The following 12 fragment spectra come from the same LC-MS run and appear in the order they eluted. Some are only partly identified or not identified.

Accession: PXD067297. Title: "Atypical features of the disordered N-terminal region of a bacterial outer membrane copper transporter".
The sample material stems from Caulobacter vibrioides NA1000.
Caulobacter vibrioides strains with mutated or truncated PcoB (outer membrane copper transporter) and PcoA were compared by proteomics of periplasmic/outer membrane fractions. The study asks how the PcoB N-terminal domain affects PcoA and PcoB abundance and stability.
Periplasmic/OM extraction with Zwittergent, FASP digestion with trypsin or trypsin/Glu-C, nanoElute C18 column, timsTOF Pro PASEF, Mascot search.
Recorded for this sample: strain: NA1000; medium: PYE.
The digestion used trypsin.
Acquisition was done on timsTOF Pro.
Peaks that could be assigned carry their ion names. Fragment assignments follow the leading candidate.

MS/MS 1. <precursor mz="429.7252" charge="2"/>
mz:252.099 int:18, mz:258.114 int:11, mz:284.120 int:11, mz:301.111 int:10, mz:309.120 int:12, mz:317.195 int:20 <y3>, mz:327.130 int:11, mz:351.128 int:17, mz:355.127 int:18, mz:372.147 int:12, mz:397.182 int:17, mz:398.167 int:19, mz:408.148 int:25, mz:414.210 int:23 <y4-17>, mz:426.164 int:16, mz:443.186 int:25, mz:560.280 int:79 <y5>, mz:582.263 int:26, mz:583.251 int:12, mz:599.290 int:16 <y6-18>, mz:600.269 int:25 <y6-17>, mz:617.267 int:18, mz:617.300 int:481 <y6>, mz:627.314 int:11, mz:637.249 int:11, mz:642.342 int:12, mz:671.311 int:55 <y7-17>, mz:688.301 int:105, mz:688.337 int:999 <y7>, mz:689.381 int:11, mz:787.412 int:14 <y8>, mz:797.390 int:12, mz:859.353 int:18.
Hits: {"AVAGENAAR": "secure, 99%"}
Intensity explained: 79%
Protein's organism: Caulobacter vibrioides
Residues whose order the peaks leave open: E5-N6, A7-R9

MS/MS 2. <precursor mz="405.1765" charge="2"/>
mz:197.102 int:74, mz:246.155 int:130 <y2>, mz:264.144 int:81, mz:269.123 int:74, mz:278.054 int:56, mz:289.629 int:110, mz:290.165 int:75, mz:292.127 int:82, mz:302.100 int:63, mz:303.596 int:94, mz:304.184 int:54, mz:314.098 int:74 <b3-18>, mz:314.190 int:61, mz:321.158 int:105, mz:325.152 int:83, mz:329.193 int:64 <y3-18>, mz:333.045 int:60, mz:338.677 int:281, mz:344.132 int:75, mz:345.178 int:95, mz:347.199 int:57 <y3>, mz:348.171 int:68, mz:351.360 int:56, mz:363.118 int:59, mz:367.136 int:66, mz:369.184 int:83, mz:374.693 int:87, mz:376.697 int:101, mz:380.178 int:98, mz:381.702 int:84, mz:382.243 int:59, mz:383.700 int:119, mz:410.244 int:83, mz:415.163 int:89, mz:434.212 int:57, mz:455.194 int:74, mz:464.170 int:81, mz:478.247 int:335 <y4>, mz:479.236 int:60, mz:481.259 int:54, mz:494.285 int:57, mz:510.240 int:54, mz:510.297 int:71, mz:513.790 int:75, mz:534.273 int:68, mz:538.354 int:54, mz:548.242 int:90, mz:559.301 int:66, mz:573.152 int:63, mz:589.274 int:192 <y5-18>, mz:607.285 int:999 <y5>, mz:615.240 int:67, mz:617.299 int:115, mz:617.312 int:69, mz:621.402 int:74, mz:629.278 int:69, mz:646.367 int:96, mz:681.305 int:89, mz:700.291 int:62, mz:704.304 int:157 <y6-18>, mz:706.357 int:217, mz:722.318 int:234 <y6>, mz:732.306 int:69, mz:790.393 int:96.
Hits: {"SDEMTAR": "secure, 99%"}
Intensity explained: 33%
Protein's organism: Caulobacter vibrioides
Residues whose order the peaks leave open: A6-R7

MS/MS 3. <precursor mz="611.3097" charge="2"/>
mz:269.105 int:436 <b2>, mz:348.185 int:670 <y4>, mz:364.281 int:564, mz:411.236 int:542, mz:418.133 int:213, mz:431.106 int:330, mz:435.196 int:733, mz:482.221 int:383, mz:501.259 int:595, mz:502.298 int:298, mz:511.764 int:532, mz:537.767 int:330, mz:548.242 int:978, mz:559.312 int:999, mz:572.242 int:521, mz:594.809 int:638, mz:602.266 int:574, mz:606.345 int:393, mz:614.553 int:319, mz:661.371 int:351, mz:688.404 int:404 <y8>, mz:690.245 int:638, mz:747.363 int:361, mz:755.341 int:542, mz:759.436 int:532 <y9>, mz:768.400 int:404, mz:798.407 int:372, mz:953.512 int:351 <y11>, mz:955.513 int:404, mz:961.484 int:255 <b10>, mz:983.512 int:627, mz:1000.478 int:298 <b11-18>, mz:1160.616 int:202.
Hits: {"HMGHAGAIVSGGK": "probable, 90%"}
Intensity explained: 19%
Protein's organism: Caulobacter vibrioides
Residues whose order the peaks leave open: H1-M2, G3-H4, G6-V9, G11-K13

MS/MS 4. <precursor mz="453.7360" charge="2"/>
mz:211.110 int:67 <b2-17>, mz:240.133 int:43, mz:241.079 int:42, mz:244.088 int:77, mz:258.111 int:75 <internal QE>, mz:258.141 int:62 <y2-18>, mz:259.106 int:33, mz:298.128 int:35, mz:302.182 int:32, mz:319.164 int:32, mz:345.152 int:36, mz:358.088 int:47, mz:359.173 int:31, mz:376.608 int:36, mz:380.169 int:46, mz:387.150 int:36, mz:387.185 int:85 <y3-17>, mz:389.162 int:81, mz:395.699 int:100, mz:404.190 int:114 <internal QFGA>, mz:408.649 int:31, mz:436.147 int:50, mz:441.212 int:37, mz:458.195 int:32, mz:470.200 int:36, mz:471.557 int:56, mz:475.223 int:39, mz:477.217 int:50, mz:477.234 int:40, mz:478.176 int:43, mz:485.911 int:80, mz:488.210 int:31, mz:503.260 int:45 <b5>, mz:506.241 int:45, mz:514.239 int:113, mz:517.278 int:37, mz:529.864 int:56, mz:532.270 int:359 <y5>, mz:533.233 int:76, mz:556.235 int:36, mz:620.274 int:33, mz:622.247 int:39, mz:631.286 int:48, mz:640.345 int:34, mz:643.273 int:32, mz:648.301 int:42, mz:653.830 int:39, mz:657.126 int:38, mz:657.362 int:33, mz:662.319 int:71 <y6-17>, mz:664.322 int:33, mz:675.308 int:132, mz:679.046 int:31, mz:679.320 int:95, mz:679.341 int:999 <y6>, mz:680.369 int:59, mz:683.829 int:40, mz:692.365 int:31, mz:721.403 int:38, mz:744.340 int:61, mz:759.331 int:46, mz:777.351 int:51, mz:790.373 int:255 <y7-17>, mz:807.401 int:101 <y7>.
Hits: {"VQFGAQEK": "secure, 99%"}
Intensity explained: 47%
Protein's organism: Caulobacter vibrioides
Residues whose order the peaks leave open: G4-A5, Q6-K8

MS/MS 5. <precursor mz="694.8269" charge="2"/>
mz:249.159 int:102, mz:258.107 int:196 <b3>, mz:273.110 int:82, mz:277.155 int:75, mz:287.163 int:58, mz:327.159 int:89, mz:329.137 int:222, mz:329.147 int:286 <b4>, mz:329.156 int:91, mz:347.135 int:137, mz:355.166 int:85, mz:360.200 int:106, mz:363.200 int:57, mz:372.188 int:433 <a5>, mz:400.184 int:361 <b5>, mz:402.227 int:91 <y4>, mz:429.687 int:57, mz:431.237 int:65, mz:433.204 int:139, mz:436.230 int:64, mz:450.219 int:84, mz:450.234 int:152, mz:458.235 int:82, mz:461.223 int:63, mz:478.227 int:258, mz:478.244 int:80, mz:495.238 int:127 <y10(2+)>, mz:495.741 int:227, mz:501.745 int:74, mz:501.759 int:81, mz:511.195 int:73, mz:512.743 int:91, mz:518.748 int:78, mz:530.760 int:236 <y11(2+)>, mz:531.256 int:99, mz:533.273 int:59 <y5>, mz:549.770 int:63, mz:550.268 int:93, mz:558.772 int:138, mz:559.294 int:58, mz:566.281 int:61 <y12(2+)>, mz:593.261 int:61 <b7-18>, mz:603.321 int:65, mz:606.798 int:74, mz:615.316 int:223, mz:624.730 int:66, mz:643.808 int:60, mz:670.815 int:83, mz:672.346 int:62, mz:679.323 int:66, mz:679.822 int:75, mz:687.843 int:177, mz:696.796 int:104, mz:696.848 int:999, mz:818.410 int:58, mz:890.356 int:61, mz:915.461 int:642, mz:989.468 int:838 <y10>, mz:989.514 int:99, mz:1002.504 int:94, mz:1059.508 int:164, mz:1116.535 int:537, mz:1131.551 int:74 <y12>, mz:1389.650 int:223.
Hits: {"ADAAAPNASSMPSAK": "probable, 90%"}
Intensity explained: 28%
Protein's organism: Caulobacter vibrioides
Residues whose order the peaks leave open: A1-A3, P6-S10, P12-K15

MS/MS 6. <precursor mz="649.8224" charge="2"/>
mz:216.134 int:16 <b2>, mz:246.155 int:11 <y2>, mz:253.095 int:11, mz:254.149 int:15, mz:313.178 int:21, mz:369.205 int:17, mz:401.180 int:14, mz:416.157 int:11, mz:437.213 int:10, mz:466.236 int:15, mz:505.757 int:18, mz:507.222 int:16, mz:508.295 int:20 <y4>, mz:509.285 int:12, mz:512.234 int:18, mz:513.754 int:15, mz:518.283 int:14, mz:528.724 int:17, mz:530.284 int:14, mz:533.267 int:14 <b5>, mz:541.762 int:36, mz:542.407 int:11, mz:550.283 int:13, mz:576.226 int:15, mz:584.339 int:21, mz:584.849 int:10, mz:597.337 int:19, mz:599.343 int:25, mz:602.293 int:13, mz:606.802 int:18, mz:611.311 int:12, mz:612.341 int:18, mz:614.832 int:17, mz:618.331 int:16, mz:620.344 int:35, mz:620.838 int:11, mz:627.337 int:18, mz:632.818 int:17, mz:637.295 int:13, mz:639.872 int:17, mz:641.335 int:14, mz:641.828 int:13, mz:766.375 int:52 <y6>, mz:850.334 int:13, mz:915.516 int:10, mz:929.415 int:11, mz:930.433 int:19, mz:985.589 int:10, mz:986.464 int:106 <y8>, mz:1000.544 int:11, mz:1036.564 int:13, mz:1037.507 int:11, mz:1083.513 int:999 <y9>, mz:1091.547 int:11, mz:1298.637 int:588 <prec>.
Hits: {"SKPGYEEYVAR": "secure, 99%"}
Intensity explained: 71%
Protein's organism: Caulobacter vibrioides
Residues whose order the peaks leave open: S1-K2, G4-Y5, Y8-V9, A10-R11

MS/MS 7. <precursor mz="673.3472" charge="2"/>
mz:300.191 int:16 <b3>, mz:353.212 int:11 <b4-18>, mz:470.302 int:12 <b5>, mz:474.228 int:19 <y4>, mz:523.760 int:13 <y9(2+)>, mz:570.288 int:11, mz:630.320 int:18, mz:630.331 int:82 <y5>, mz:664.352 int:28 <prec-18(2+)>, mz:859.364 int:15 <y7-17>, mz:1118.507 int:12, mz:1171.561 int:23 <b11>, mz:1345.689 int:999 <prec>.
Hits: {"VISAVMDRPSDR": "probable, 90%"}
Intensity explained: 97%
Protein's organism: Caulobacter vibrioides
Residues whose order the peaks leave open: V1-S3, A4-V5, M6-D7, P9-D11

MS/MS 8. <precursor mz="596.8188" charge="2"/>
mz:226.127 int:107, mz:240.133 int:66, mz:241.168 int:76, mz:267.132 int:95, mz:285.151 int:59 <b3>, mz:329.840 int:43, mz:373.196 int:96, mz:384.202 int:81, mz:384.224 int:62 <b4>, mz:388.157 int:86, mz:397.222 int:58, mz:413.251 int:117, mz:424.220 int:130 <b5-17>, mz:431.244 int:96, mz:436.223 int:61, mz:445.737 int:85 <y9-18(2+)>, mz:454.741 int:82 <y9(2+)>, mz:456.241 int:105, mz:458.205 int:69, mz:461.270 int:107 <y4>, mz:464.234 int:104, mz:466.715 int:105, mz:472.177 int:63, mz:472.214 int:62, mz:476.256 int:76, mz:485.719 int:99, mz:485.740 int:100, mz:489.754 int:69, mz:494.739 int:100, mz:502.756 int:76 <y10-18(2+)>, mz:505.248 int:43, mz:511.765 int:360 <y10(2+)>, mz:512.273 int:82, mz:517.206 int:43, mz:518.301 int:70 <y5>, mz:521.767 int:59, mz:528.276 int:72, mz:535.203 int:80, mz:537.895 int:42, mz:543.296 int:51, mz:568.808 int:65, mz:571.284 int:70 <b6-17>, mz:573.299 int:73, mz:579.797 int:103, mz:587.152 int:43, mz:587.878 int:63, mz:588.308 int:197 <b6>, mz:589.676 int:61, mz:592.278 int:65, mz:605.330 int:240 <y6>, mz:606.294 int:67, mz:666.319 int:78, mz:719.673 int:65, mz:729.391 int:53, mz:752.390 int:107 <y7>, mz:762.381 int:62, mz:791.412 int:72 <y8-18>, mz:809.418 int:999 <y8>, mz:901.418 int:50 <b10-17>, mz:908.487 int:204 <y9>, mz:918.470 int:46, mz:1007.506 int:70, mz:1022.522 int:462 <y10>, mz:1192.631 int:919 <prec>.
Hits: {"GLNVGFSGGEKK": "secure, 99%"}
Intensity explained: 57%
Protein's organism: Caulobacter vibrioides
Residues whose order the peaks leave open: G1-L2, G9-K12

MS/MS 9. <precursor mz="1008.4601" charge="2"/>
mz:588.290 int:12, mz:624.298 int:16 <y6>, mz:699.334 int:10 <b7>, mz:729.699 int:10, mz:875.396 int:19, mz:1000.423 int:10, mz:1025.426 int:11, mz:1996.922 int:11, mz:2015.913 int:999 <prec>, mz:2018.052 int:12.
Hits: {"APTETAQGSGELSYGSFDAK": "uncertain, 60%"}

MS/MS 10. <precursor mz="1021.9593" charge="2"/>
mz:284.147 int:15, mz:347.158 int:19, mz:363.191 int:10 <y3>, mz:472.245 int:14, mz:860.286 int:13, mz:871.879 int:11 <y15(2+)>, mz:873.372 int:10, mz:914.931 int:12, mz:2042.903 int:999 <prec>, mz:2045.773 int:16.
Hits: {"DGKPQDEVVYMSAMEESK": "uncertain, 60%"}

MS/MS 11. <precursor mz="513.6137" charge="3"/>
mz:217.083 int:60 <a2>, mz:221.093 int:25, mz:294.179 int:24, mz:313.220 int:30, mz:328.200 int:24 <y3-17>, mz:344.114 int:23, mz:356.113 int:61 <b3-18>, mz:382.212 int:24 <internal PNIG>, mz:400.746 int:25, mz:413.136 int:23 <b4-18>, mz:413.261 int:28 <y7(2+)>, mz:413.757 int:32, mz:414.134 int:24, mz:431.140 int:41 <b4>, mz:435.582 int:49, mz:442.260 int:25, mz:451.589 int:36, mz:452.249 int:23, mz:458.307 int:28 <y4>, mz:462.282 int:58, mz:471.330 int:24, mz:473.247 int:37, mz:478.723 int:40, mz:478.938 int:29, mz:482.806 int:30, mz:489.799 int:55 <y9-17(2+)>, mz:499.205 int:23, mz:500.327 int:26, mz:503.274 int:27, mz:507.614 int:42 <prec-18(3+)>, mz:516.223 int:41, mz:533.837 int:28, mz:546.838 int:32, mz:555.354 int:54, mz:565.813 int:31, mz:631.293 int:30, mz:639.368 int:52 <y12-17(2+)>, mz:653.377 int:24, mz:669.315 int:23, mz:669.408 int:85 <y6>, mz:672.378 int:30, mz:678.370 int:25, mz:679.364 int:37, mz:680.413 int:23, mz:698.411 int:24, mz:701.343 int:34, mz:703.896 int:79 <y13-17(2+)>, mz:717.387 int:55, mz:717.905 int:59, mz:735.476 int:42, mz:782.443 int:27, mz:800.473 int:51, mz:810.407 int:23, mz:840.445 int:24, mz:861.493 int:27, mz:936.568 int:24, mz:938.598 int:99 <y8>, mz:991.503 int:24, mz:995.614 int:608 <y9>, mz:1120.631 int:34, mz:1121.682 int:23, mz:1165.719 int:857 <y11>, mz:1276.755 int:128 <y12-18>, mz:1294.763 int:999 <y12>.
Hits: {"DEEGLGLRPNIGIR": "secure, 99%"}
Intensity explained: 69%
Protein's organism: Caulobacter vibrioides
Residues whose order the peaks leave open: D1-E2, P9-N10, I11-R14

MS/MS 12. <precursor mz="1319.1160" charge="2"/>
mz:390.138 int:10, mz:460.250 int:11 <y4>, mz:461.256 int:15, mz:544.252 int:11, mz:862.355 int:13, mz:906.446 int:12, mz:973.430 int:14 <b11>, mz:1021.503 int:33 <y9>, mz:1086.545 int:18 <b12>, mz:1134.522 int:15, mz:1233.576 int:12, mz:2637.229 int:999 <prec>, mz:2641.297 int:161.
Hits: {"TADAAGC[Carbamidomethyl]GGVILVGDC[Carbamidomethyl]VDPYSVEGVR": "uncertain, 60%"}